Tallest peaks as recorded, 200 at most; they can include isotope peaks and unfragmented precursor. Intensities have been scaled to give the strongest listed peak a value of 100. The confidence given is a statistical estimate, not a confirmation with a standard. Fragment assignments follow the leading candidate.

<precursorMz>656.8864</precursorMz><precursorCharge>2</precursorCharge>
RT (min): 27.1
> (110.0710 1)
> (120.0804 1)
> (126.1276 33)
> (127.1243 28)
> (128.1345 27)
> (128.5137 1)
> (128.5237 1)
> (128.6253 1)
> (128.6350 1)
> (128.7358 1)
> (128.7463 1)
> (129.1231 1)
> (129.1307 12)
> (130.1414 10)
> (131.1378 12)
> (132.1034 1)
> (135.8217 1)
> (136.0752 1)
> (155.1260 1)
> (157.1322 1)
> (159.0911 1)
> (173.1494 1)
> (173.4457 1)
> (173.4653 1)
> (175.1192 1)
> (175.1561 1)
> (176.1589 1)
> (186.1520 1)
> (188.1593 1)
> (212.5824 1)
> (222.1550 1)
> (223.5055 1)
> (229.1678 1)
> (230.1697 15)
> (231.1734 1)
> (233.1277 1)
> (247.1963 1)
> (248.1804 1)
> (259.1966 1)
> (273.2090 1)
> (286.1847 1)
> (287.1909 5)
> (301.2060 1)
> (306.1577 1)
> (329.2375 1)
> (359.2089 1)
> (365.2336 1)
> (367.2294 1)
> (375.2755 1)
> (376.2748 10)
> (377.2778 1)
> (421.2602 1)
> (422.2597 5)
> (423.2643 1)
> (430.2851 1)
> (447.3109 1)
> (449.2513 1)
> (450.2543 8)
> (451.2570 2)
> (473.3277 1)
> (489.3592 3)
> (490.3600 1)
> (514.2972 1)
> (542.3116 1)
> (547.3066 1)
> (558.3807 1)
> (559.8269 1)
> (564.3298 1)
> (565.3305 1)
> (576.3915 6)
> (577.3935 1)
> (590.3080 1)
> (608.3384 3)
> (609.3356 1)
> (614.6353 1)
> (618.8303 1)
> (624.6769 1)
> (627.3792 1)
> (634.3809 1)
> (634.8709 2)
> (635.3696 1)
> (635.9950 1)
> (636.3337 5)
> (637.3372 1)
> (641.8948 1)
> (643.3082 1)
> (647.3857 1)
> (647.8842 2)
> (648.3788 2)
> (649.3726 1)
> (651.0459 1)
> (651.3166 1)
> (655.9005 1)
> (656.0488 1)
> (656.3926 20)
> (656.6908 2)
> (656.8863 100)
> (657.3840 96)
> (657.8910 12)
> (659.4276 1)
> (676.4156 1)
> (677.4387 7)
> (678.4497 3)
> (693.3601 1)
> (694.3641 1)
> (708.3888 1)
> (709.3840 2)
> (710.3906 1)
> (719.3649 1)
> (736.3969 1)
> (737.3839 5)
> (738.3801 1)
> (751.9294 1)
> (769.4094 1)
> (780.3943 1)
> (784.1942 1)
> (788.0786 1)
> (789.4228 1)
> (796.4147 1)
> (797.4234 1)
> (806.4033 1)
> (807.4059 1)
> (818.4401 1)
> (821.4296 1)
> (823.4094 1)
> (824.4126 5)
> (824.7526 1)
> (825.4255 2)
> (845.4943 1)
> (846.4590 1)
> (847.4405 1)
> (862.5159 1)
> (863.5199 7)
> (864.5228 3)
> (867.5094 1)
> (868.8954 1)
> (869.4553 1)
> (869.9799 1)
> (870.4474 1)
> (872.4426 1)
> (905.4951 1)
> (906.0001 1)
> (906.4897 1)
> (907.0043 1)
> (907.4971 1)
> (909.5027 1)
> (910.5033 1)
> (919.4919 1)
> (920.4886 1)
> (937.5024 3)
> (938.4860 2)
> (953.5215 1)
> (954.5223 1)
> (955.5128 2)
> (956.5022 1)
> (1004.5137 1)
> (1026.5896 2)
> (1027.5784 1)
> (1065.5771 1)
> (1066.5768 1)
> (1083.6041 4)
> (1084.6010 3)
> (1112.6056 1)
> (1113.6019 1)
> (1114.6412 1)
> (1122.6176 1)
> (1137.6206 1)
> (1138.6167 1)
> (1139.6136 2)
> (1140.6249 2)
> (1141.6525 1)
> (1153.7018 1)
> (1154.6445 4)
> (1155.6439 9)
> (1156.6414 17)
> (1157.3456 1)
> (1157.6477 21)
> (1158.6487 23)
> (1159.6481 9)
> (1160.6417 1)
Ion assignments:
ion	m/z
reporter	126.1276
reporter	127.1243
reporter	128.1345
reporter	129.1307
reporter	130.1414
reporter	131.1378
immonium Y	136.0752
immonium W	159.0911
intact tag	230.1697
intact tag+i	231.1734
a1	259.1966
b1	287.1909
y1	376.2748
y1+i	377.2778
a2	422.2597
a2+i	423.2643
b2	450.2543
b2+i	451.2570
y2	489.3592
y2+i	490.3600
y3-H2O	558.3807
y3	576.3915
y3+i	577.3935
a3	608.3384
b3	636.3337
b3+i	637.3372
precursor-H2O²⁺	647.8842
precursor²⁺	656.8863
precursor²⁺+i	657.3840
precursor²⁺+2i	657.8910
y4-H2O	659.4276
y4	677.4387
a4	709.3840
a4+i	710.3906
b4-H2O	719.3649
b4	737.3839
a5	796.4147
a5+i	797.4234
b5-H2O	806.4033
b5-H2O+i	807.4059
b5	824.4126
y5	863.5199
y5+i	864.5228
a6	909.5027
a6+i	910.5033
b6-H2O	919.4919
b6-H2O+i	920.4886
b6	937.5024
y6	1026.5896
Candidate: [+229.1629]-GYWTSLK[+229.1629] (prob. 0.99)
Precursor error: -0.8 ppm
Intensity explained: 69%
Organism: Arabidopsis thaliana
Order not shown by the fragments: none

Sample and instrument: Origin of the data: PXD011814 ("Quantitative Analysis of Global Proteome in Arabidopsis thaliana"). In terms of species, the sample is from Arabidopsis thaliana. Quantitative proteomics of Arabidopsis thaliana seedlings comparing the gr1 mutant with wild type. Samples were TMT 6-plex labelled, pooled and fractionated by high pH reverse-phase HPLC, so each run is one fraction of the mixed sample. Liquid nitrogen grinding, urea lysis, TCA precipitation, trypsin digestion, TMT 6-plex labelling, high pH RP-HPLC into 18 fractions, nanoLC-MS/MS on Q Exactive with EASY-nLC 1000. Sample conditions: material: seedling. Digestion was done with trypsin. Fragmentation: HCD; instrument: Q Exactive.